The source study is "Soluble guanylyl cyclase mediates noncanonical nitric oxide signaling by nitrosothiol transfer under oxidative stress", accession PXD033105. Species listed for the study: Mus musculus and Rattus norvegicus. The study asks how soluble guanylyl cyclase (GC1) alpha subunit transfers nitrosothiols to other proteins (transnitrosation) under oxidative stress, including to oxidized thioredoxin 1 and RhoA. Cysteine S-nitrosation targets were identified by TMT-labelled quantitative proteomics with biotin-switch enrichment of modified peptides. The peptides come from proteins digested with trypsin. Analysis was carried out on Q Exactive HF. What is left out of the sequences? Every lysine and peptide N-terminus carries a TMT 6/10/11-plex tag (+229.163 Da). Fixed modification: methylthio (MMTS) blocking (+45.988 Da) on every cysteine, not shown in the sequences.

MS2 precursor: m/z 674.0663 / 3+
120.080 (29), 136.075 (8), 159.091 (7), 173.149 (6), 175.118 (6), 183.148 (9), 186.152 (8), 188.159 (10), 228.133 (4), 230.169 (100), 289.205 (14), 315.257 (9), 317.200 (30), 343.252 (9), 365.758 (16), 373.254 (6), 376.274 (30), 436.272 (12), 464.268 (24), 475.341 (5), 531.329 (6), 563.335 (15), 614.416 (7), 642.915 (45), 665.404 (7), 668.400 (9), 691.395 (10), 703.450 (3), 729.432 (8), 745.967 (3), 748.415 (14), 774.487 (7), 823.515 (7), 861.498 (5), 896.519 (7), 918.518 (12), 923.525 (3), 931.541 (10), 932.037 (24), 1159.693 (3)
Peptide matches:
- SFVQGLGVASDVVRK [99%]
Chemical formula: C85[13C]8H156N22[15N]2O25 | Bonds covered: 9 of 14 | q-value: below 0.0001 | Precursor neutral mass: 2019.177 Da | Order not shown by the fragments: V8-D11, V12-R14
Peak labels: 120.080: imm(F), 228.133: internal VQ, 230.169: intact tag, 289.205: a1, 317.200: b1, 365.758: y4++, 376.274: y1, 436.272: a2, 464.268: b2, 563.335: b3, 614.416: y3-NH3, 665.404: y11++, 691.395: b4, 729.432: y12++, 748.415: b5, 861.498: b6, 918.518: b7, 1159.693: y9